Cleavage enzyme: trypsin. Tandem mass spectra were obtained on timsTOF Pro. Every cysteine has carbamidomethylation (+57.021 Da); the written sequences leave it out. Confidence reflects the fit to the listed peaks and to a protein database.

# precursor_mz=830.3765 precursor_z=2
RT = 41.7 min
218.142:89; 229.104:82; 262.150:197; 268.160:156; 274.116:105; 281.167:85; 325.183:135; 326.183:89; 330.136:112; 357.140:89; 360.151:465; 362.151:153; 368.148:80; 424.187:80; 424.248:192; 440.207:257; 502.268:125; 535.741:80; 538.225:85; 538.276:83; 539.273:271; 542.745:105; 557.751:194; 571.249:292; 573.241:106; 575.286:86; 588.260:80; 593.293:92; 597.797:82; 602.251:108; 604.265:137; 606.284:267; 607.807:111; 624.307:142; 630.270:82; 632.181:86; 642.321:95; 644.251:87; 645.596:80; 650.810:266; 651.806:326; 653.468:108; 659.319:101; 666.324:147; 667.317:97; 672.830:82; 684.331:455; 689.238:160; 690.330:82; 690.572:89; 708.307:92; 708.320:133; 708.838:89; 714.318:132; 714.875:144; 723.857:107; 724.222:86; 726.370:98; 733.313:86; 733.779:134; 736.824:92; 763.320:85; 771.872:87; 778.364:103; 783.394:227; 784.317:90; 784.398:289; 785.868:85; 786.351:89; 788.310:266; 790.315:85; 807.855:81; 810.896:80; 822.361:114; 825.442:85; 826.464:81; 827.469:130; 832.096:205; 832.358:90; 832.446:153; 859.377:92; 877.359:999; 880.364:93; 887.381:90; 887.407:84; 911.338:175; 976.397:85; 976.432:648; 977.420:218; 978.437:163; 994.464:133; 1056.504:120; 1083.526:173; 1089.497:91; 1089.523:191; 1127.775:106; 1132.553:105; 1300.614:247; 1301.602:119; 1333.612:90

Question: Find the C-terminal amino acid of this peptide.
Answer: Alanine (A).

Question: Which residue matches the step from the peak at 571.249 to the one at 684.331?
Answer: The two peaks differ by 113.082; this matches leucine or isoleucine (L/I), residue mass 113.084.

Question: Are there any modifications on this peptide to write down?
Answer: No modification to report.

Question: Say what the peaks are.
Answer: y8 = 877.359; y9 = 976.432; b6 = 684.331; b5 = 571.249; y12(2+) = 650.810; y12 = 1300.614; b7 = 783.394; y10 = 1089.523; b6-H2O = 666.324; y5 = 604.265; internal PNI = 325.183; y13(2+) = 708.320; b10 = 1056.504; b6-NH3 = 667.317; y6 = 733.313; b14(2+) = 785.868

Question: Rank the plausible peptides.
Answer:
  IMDPNIVGSEHYDVA [high]

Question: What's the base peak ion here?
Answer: Peak m/z 877.359 -> y8: the last 8 residues (GSEHYDVA), charge 1+.

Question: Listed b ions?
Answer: b5, b6, b7, b10 and b14.